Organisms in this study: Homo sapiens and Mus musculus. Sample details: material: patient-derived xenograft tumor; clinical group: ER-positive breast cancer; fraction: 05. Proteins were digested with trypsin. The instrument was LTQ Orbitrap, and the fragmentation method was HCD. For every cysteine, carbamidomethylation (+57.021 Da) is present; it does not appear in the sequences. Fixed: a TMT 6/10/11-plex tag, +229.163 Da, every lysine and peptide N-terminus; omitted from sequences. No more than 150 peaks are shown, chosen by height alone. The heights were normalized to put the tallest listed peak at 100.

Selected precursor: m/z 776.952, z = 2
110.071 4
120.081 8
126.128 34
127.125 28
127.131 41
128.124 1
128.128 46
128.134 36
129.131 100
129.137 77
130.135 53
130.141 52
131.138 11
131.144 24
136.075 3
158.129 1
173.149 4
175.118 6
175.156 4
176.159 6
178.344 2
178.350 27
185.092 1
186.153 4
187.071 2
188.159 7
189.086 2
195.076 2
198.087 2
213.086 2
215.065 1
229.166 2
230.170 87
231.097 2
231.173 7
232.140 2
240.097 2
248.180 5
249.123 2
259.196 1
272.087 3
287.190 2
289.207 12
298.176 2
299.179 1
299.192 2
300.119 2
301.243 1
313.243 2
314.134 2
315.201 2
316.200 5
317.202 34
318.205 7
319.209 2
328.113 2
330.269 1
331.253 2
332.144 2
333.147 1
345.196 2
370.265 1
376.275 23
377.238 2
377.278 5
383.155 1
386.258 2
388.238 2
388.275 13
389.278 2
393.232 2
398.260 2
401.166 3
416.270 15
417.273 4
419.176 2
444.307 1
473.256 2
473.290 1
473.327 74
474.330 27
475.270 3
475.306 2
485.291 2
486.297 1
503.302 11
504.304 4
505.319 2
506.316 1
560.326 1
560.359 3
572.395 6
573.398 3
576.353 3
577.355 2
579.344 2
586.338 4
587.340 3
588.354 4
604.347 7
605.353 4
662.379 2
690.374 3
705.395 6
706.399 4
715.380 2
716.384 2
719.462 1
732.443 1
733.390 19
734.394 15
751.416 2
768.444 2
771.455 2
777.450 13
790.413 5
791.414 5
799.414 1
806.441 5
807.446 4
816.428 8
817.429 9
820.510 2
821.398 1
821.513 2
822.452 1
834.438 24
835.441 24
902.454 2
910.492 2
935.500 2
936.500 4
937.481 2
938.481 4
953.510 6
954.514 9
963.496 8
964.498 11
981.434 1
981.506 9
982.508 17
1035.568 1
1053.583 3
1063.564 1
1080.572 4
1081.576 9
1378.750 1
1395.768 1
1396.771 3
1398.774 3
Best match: SVSTETFVPK 0.99
Modifications: only the fixed ones; Formula: C65[13C]8H119N13[15N]2O21; Calculated monoisotopic mass: 1551.8914 Da; Matched intensity: 79%; Bonds covered: 9 of 9; Protein: Required for meiotic nuclear division protein 1 homolog (RMND1, Q9NWS8); Position in protein: 129-138; Organism: Homo sapiens; Precursor neutral mass: 1551.889 Da; Order not fixed by the main ion series: none
Annotation: reporter at 129.131, whole tag at 230.170, reporter at 129.137, y2+ at 473.327, reporter at 130.135, reporter at 130.141, reporter at 128.128, reporter at 127.131, reporter at 128.134, b1+ at 317.202, reporter at 126.128, reporter at 127.125, y2+ isotope at 474.330, b6+ at 834.438, reporter at 131.144, b6+ isotope at 835.441, y1+ at 376.275, b5+ at 733.390, b2+ at 416.270, b5+ isotope at 734.394, a2+ at 388.275, a1+ at 289.207, b3+ at 503.302, reporter at 131.138, b7+ at 981.506, imm(F) at 120.081, b6-H2O+ at 816.428, b7-H2O+ at 963.496, whole tag isotope at 231.173, b4+ at 604.347, b1+ isotope at 318.205, a7+ at 953.510, a5+ at 705.395, y3+ at 572.395, y1+ isotope at 377.278, a6+ at 806.441, a6+ isotope at 807.446, b8+ at 1080.572, b4+ isotope at 605.353, b4-H2O+ at 586.338, b2+ isotope at 417.273, b3+ isotope at 504.304, a5+ isotope at 706.399, a4+ at 576.353, y3+ isotope at 573.398, b4-H2O+ isotope at 587.340, a2+ isotope at 389.278, b1+ 2nd isotope at 319.209, b2-H2O+ at 398.260, TF internal at 249.123, precursor-NH3++ at 768.444, TE-H2O internal at 213.086, STET internal at 419.176, TE internal at 231.097, a4+ isotope at 577.355, y5+ at 820.510, a3+ at 475.306, b5-H2O+ at 715.380, TET-H2O internal at 314.134, TET internal at 332.144, y5+ isotope at 821.513, b3-H2O+ at 485.291, ST internal at 189.086, reporter at 128.124, y4+ at 719.462